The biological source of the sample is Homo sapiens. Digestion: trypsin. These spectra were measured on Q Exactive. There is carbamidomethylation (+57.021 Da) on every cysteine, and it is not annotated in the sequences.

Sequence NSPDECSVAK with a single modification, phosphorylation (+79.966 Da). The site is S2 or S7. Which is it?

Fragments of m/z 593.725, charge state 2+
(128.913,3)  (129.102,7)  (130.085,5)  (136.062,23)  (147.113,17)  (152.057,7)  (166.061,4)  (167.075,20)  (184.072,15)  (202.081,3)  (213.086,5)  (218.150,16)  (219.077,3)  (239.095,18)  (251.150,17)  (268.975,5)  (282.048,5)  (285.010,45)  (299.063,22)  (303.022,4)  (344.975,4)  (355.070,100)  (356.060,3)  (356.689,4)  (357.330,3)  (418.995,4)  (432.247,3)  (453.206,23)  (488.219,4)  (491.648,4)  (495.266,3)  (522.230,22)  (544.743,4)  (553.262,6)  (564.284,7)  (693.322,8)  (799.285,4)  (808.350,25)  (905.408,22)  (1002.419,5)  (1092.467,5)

The site is S2: NS[Phospho]PDECSVAK. Fits S2, not S7: y8^2+ at 453.206, y7 at 808.350 and y8 at 905.408.

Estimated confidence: 0.99
Fragment annotation:
y1-18: 129.102
y1-17: 130.085
y1: 147.113
b2-98: 184.072
y2: 218.150
b2: 282.048
y8^2+: 453.206
y5: 564.284
y6: 693.322
y7: 808.350
y8: 905.408